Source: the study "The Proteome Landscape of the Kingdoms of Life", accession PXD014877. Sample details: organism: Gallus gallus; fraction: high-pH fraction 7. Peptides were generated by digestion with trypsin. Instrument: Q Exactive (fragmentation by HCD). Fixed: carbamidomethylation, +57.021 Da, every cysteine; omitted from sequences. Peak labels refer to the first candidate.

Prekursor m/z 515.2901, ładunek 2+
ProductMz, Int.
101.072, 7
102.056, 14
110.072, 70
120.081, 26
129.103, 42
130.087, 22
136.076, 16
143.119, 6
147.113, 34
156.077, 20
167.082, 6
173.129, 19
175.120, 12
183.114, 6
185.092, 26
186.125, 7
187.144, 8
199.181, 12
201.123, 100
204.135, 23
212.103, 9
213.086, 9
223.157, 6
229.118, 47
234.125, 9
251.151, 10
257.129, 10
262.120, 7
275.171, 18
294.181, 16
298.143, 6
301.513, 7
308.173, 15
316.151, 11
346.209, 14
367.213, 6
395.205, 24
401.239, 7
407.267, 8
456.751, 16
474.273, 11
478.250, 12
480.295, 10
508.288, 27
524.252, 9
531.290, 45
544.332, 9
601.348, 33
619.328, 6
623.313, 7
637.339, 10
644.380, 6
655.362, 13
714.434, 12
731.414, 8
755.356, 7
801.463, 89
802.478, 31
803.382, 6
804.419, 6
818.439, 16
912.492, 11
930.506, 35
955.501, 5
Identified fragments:
y1 +K 147.11
y2 +F 294.18
y3 +I 407.27
y4 +H 544.33
y5 +G 601.35
y6 +L 714.43
y7 +S 801.46
y7++ 401.24
y8 +E 930.51
b2 +VE 229.12
b3 +S 316.15
b6 +LGH 623.31
y1-H2O 129.10
y1-NH3 130.09
y8-H2O 912.49
y8-H2O++ 456.75
b3-H2O 298.14
a2 201.12
int(HI-CO) 223.16
int(HI) 251.15
int(LGH) 308.17
int(SLGH) 395.21
imm(E) 102.06
imm(H) 110.07
imm(F) 120.08
Match: VESLGHIFK
Assignment confidence: confident
Monoisotopic mass: 1028.5655 Da
Mass error: +0.2 ppm
Backbone bonds with an ion: 8 of 8
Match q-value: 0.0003
Species: Gallus gallus
Probably mixed in: DPNFIHSSIGGAAAGK (3+), giving y2 204.14, b2 213.09, y3 275.17, y4 346.21, y7 531.29, y10 818.44, y11 955.50